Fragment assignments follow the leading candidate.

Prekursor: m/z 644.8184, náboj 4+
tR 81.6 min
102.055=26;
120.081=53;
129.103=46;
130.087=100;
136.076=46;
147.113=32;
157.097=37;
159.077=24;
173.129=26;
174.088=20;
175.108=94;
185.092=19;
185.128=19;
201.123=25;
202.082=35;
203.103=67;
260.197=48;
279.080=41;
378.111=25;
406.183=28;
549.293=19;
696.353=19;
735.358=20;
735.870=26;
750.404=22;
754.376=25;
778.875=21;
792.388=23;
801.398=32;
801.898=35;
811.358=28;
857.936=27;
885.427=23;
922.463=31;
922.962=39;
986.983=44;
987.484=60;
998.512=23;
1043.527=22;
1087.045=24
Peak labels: 147.113 is y1, 260.197 is y2, 750.404 is y6, 801.398 is y13^2, 857.936 is y14^2, 922.463 is y15^2, 986.983 is y16^2, 1043.527 is y17^2, 1087.045 is y18^2, 203.103 is b2, 129.103 is y1-H2O, 130.087 is y1-NH3, 792.388 is y13-H2O^2, 185.092 is b2-H2O, 175.108 is a2, 173.129 is internal-SL-CO, 174.088 is internal-NS-CO, 201.123 is internal-SL, 202.082 is internal-NS, 102.055 is E immonium, 120.081 is F immonium, 136.076 is Y immonium, 801.898 is y13^2 13C, 922.962 is y15^2 13C, 987.484 is y16^2 13C
Putative IDs:
#1 TTNSSLEEIMDKAYDKFDVEIK 99%
Modifications: none
Matched intensity: 72%
Taxon: Homo sapiens
Neutral mass: 2575.244 Da
Order not fixed by the main ion series: N3-S4, M10-K16, F17-E20

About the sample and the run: The sample comes from Homo sapiens. Conditions of this sample: extract: whole proteome; method: triplex SILAC (light/medium/heavy), basic reversed-phase fractionation, Q Exactive; silac mix: light DMSO, medium lenalidomide 1 uM, heavy lenalidomide 10 uM; fraction: 07. Proteolytic enzyme: trypsin. Fragmentation used: HCD.